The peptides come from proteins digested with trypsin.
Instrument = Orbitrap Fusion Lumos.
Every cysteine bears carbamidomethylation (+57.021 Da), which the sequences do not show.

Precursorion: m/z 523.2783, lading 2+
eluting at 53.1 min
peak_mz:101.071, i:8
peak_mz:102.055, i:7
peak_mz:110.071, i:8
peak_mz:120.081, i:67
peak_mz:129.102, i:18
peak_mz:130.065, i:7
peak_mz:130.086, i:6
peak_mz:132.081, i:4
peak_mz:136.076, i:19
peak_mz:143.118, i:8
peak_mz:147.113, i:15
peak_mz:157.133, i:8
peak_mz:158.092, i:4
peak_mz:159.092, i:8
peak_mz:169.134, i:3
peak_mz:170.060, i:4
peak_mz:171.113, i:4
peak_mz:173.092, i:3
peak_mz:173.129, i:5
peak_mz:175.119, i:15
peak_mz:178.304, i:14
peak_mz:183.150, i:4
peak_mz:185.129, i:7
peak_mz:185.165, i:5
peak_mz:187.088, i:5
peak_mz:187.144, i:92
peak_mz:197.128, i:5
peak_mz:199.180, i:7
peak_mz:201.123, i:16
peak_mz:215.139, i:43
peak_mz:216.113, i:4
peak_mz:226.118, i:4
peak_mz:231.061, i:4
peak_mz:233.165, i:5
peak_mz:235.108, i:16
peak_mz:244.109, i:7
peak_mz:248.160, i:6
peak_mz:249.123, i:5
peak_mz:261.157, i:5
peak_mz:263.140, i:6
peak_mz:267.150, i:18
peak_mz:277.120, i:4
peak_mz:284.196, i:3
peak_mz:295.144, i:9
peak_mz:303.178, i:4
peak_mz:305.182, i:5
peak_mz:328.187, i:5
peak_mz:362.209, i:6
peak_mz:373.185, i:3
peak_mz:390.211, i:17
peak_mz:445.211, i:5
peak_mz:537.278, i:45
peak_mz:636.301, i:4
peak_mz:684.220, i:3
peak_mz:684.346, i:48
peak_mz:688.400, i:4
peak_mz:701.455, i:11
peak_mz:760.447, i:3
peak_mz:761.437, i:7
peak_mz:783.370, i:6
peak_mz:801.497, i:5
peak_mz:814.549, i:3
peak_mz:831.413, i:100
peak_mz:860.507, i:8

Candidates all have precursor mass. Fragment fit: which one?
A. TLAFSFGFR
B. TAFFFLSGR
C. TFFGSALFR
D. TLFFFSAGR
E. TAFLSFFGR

The answer is D.

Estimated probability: 0.99
Matched peaks:
  831.413 y7
  187.144 a2
  120.081 immonium F
  684.346 y6
  537.278 y5
  215.139 b2
  267.150 int FF-CO
  390.211 y4
  235.108 int FS
  175.119 y1
  295.144 int FF
  362.209 b3
  197.128 b2-H2O
  303.178 y3
  158.092 y1-NH3
  373.185 y4-NH3